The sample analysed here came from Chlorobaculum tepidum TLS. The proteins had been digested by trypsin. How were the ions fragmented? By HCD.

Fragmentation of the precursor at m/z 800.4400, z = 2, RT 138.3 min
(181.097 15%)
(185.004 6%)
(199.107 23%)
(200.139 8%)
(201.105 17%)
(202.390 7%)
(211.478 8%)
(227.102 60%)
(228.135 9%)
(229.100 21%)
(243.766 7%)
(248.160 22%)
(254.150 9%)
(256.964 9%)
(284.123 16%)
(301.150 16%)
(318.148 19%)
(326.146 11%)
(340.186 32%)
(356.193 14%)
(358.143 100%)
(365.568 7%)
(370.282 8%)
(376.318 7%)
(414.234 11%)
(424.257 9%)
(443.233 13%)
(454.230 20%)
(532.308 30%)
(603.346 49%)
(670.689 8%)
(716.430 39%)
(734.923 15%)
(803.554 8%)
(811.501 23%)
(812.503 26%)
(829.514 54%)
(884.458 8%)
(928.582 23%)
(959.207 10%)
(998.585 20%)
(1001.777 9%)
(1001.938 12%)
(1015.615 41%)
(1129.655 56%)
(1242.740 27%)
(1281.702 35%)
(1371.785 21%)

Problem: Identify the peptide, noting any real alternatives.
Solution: MPEINSVIIAGNLTK
ID confidence: almost certain
Other possibilities: none

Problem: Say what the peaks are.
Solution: 199.107 int. PE-CO | 200.139 int. IN-CO | 201.105 a2+ | 227.102 int. PE | 228.135 int. IN | 229.100 b2+ | 248.160 y2+ | 301.150 int. NSV | 340.186 int. PEI | 356.193 int. IAGN | 358.143 b3+ | 414.234 int. INSV | 454.230 int. PEIN | 532.308 y5+ | 603.346 y6+ | 716.430 y7+ | 734.923 y14++ | 811.501 y8-H2O+ | 829.514 y8+ | 884.458 b8+ | 928.582 y9+ | 998.585 y10-NH3+ | 1015.615 y10+ | 1129.655 y11+ | 1242.740 y12+ | 1371.785 y13+